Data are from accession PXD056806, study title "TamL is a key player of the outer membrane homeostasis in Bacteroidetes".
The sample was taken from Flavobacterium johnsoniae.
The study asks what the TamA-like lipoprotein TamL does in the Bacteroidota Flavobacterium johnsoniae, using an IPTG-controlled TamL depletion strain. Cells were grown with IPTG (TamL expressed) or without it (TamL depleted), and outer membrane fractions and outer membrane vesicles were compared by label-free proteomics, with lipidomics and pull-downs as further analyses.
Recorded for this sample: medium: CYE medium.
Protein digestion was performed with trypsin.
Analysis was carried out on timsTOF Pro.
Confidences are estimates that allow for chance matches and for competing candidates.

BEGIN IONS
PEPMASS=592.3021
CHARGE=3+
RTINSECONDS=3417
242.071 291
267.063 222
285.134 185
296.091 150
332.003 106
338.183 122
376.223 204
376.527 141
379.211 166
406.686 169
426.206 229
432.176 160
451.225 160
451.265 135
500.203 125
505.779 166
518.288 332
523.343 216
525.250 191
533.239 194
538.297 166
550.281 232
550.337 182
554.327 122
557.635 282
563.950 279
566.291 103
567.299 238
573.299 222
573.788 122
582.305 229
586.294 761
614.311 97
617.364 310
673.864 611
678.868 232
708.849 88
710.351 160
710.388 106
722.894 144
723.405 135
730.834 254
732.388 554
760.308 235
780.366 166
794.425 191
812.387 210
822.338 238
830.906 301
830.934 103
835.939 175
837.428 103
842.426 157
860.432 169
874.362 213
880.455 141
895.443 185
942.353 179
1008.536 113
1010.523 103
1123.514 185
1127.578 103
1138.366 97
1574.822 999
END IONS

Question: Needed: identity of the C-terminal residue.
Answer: Lysine [K].

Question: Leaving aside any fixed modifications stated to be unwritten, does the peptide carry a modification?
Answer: No, there is none to report.

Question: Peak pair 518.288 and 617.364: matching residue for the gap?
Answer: The two peaks differ by 99.076; this matches valine (V), residue mass 99.068.

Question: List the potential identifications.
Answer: {"NSEVSLHIYDVAAGTAK": 0.99}

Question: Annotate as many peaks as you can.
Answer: 376.223 is y4; 518.288 is y6; 617.364 is y7; 732.388 is y8; 895.443 is y9; 1008.536 is y10; 573.299 is y11++; 722.894 is y14++; 830.934 is y16++; 880.455 is b8; 1127.578 is y11-H2O; 500.203 is b5-NH3; 586.294 is precursor-H2O+++; 338.183 is int(SLH); 451.265 is int(SLHI)

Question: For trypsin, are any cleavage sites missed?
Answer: None.

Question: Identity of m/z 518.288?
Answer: The peak at m/z 518.288 is assigned to y6, which represents the last 6 residues (AAGTAK), charge 1+.

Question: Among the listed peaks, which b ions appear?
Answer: b8.